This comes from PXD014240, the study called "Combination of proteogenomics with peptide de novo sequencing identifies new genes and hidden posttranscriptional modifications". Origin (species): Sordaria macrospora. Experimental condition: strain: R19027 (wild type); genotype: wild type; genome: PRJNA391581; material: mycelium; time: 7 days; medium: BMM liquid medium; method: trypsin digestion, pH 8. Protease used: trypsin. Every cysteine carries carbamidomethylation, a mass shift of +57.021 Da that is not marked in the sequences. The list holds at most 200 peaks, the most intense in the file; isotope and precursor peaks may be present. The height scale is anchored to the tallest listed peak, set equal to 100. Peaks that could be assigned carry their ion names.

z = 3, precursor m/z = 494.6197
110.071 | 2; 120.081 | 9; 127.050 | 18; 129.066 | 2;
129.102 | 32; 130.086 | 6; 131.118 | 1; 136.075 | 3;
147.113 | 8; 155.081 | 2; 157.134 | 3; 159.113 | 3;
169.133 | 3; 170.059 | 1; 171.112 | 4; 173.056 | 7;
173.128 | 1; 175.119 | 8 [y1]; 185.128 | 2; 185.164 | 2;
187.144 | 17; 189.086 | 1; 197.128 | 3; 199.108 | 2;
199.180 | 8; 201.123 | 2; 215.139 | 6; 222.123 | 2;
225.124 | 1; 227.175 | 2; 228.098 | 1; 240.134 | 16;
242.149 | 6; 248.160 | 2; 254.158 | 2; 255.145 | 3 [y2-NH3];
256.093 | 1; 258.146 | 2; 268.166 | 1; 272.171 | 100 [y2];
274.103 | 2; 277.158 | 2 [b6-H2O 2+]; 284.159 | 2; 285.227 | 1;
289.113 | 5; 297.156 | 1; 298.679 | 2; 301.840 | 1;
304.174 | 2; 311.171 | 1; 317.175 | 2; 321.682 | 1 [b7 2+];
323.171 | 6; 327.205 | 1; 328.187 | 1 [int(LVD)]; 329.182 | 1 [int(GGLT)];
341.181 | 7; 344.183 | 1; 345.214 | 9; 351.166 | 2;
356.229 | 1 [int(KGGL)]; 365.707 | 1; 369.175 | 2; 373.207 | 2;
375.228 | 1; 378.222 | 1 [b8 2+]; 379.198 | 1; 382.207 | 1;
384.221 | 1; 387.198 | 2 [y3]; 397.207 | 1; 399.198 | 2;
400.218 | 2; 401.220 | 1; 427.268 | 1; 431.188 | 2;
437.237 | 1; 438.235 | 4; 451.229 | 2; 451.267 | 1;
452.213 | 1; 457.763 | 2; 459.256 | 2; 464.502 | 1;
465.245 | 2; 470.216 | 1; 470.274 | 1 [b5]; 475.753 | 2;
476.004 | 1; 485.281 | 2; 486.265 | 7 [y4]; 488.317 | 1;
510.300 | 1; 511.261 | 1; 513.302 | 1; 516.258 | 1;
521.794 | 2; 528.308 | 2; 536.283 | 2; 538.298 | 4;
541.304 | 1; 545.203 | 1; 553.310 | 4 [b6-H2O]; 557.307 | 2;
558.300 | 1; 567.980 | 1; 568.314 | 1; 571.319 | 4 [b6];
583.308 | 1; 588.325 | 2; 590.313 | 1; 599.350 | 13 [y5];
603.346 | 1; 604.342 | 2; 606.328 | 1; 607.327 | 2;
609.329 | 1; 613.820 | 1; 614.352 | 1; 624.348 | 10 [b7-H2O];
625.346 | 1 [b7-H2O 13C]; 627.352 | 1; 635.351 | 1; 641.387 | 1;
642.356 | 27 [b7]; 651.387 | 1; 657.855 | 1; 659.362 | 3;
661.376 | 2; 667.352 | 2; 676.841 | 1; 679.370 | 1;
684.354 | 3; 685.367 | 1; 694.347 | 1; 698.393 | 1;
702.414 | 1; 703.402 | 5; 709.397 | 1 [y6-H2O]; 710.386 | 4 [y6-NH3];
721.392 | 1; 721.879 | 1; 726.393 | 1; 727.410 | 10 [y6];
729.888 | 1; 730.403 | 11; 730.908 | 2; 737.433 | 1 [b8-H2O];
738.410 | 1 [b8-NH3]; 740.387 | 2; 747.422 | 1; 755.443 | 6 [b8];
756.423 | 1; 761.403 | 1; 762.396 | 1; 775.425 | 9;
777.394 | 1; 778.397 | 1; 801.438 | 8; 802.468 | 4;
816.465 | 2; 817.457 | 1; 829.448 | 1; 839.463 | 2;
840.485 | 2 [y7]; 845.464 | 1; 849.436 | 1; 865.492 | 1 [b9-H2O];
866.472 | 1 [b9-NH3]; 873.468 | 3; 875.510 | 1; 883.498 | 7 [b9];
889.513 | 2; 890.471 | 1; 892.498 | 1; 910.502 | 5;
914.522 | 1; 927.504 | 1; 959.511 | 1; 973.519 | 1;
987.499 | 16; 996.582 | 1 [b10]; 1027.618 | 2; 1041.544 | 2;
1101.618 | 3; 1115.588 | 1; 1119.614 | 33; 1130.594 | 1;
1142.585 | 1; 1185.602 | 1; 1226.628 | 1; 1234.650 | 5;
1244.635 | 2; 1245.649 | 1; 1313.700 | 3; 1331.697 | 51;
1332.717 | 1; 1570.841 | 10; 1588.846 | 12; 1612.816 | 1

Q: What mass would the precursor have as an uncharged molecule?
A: The value is 1480.837 Da, the product of (m/z − 1.00728) and 3.

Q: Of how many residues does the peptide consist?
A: The peptide is 14 residues long.

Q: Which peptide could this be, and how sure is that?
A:
#1 NKGGLTALQLVDPR, probability 98%

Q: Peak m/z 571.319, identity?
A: The signal at m/z 571.319 is annotated b6: the first 6 residues (NKGGLT), charge 1+.

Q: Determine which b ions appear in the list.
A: b5, b6, b7, b8, b9 and b10.